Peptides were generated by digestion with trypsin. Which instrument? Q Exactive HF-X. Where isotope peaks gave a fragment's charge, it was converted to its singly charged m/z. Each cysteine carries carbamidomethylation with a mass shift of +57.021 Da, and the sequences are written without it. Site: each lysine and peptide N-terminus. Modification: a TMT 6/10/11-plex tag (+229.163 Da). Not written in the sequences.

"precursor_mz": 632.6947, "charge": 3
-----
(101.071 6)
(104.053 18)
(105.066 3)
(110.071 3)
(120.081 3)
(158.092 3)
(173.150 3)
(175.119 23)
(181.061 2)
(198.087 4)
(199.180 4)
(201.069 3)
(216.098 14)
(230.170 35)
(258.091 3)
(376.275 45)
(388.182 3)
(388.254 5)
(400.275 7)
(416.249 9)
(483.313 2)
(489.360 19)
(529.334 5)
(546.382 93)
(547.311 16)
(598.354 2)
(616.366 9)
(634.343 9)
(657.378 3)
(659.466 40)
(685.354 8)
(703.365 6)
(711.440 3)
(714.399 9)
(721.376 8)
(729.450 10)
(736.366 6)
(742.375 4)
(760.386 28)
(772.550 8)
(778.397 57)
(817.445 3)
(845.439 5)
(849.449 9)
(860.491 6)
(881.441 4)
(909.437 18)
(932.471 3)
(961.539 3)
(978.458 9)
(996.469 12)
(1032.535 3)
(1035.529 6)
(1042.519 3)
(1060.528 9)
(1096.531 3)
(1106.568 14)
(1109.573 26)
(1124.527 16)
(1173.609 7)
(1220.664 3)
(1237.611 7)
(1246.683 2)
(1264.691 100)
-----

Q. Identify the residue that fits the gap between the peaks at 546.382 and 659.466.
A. A difference of 113.084 is observed; it matches leucine or isoleucine (L/I), residue mass 113.084.

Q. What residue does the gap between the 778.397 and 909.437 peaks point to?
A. Gap: 131.040 | Match: methionine (M) | Residue mass: 131.040

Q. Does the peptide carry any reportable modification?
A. Yes, the peptide carries oxidation on M3.

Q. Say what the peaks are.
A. 376.28 y1 +K, 489.36 y2 +L, 546.38 y3 +G, 659.47 y4 +I, 772.55 y5 +L, 400.28 b2 +GL, 547.31 b3 +M(ox), 634.34 b4 +S, 721.38 b5 +S, 778.40 b6 +G, 909.44 b7 +M, 996.47 b8 +S, 1124.53 b9 +Q, 1237.61 b10 +L, 483.31 b3-CH4SO, 657.38 b5-CH4SO, 703.37 b5-H2O, 714.40 b6-CH4SO, 760.39 b6-H2O, 845.44 b7-CH4SO, 932.47 b8-CH4SO, 978.46 b8-H2O, 1060.53 b9-CH4SO, 1173.61 b10-CH4SO, 881.44 a7, 1096.53 a9, 198.09 internal-SQ-H2O, 216.10 internal-SQ, 101.07 Imm-Q, 104.05 Imm-M, 230.17 cleaved tag

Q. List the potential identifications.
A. GLM(ox)SSGMSQLIGLK
Assignment confidence: firm
Could also be: none close